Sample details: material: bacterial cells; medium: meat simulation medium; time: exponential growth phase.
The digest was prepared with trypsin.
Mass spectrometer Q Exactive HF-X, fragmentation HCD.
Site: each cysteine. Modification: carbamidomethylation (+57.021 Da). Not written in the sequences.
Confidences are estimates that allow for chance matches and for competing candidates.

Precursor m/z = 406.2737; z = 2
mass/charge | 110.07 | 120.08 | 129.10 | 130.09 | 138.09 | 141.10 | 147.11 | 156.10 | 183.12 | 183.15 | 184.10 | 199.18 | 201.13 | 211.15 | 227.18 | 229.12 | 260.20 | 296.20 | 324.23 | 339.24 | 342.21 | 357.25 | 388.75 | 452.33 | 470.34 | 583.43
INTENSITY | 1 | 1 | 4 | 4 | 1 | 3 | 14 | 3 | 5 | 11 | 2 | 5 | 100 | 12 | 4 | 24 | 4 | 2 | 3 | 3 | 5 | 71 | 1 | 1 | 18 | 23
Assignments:
147.11	y1
260.20	y2
357.25	y3
470.34	y4
583.43	y5
229.12	b2
342.21	b3
129.10	y1-H2O
130.09	y1-NH3
339.24	y3-H2O
452.33	y4-H2O
201.13	a2
183.15	int(IP-CO)
199.18	int(LL-CO)
211.15	int(IP)
227.18	int(LL)
324.23	int(LIP)
Peptide matches:
#1 DLLIPIK - 99%
Mods: none
Formula: C39H70N8O10
Bond coverage: 5 of 6
Neutral mass: 810.533 Da